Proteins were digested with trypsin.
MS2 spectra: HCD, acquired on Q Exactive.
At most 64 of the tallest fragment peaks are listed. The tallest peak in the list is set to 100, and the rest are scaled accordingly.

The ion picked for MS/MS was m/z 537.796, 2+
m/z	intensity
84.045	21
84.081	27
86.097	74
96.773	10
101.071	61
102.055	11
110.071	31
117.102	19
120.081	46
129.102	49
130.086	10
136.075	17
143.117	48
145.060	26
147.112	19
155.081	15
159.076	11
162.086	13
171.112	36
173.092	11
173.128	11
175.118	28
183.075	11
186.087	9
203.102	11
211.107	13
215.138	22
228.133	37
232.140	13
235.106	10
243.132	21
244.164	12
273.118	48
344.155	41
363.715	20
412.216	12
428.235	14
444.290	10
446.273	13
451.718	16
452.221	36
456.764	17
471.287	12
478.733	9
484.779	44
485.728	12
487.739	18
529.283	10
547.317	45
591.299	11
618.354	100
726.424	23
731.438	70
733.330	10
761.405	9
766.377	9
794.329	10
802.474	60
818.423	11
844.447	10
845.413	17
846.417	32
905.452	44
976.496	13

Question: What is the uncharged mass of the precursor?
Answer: Result 1073.577 Da; calc: (m/z − 1.00728) × 2.

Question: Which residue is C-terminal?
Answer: R (arginine).

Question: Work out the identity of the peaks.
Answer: 175.118 (y1); 446.273 (y4); 547.317 (y5); 618.354 (y6); 731.438 (y7); 802.474 (y8); 145.060 (b2); 273.118 (b3); 344.155 (b4); 456.764 (y9-18(2+)); 529.283 (prec-17(2+)); 84.045 (Q-17 immonium); 86.097 (L/I immonium); 101.071 (Q immonium)

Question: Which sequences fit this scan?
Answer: SGQALATATVR
Est. probability: 0.99

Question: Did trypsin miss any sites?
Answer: There are none.